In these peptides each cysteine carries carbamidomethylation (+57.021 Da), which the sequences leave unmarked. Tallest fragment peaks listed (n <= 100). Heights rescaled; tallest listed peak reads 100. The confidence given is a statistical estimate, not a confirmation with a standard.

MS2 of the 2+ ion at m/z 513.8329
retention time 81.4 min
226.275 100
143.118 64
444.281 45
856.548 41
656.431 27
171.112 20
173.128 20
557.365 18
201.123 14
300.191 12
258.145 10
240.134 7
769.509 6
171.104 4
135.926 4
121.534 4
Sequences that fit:
- AVSLVLPSLK (99%)
Mods: none | Precursor error: +2.7 ppm | Intensity explained: 72% | Bonds covered: 5 of 9 | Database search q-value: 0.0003 | Observed mass: 1025.651 Da
Annotation: a2 143.12, y4 444.28, y8 856.55, y6 656.43, b2 171.11, SL-CO internal 173.13, y5 557.37, SL internal 201.12, VSL internal 300.19, b3 258.15, b3-H2O 240.13, y7 769.51

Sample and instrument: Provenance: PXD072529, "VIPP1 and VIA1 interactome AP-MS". Organisms in this study: Synechocystis sp. PCC 6803 and Chlamydomonas reinhardtii. Conditions of this sample: extract: co-immunoprecipitation eluate, in-gel trypsin digest. Protease: trypsin. The technique used to fragment the peptides was HCD.